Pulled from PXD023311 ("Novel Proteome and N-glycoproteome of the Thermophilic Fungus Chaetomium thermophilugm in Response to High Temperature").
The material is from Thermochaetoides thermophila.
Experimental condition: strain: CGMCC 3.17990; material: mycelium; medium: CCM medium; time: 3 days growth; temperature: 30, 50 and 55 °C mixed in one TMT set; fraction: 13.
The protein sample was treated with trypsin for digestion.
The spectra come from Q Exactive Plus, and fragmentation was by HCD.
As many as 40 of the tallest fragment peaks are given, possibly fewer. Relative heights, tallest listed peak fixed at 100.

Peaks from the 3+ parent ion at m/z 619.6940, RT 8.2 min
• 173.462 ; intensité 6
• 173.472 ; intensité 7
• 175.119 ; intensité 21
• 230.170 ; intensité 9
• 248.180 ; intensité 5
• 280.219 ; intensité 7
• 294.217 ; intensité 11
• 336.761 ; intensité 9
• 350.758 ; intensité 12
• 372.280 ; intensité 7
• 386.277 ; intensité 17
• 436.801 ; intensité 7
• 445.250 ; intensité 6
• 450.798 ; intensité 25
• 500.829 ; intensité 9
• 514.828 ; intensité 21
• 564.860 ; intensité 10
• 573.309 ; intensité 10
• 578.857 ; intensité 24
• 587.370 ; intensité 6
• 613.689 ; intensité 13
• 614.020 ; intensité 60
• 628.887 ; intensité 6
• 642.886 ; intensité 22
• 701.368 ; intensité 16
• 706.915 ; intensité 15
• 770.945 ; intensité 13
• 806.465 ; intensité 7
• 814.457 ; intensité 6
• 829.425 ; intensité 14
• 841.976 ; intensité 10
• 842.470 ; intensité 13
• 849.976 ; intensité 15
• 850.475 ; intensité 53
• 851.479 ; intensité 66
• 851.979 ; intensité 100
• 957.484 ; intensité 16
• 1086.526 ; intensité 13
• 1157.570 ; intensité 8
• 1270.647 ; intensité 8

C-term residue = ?
Arginine, written R.

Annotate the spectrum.
175.12 = y1, 230.17 = intact tag, 294.22 = b1++, 350.76 = b2++, 386.28 = b3++, 445.25 = y4, 450.80 = b4++, 514.83 = b5++, 573.31 = y5, 578.86 = b6++, 613.69 = precursor-H2O+++, 614.02 = precursor-NH3+++, 642.89 = b7++, 701.37 = y6, 706.92 = b8++, 770.95 = b9++, 806.47 = b10++, 829.43 = y7, 841.98 = b11++, 842.47 = b11++ isotope, 957.48 = y8, 1086.53 = y9, 1157.57 = y10, 1270.65 = y11

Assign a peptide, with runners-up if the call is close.
[TMT6plex]-K[TMT6plex]LAEQQQQQAAR (0.99)